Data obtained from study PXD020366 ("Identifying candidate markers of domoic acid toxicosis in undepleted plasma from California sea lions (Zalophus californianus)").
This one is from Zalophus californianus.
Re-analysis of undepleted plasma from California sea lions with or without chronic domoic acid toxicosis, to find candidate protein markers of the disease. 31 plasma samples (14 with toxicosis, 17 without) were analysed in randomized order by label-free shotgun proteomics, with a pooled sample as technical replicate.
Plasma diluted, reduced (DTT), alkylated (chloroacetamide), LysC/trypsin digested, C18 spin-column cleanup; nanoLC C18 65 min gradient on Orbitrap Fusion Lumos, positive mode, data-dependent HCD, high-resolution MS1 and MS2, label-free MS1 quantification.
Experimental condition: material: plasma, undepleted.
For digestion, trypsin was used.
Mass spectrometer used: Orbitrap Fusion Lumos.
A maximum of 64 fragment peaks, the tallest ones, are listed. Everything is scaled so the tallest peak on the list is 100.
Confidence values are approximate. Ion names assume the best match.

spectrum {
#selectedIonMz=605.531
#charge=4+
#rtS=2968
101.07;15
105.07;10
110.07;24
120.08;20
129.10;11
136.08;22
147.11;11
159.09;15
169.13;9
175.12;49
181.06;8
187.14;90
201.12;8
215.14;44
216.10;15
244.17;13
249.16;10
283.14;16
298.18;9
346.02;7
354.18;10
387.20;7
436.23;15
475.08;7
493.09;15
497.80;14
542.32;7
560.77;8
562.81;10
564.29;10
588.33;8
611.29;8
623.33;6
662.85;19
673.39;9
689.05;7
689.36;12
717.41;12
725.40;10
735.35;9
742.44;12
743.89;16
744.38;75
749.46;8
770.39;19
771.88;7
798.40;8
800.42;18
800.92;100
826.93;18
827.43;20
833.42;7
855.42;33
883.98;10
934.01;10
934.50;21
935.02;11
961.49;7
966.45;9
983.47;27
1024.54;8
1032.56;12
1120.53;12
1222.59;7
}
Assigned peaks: [(175.12, "y1 +R"), (436.23, "y4 +GGF"), (564.29, "y5 +Q"), (798.40, "y7 +SF"), (855.42, "y8 +G"), (983.47, "y9 +Q"), (1120.53, "y10 +H"), (560.77, "y10^2"), (611.29, "y11^2 +T"), (735.35, "y20^3"), (216.10, "b2 +SQ"), (966.45, "y9-17"), (101.07, "Imm-Q"), (110.07, "Imm-H"), (120.08, "Imm-F"), (159.09, "Imm-W")]
Best candidate: SQM(+15.99)ADHAAAWLTHQGSFQGGFR
Assignment confidence: 90%
Not ruled out: none found
Explained intensity: 26%
Species: Zalophus californianus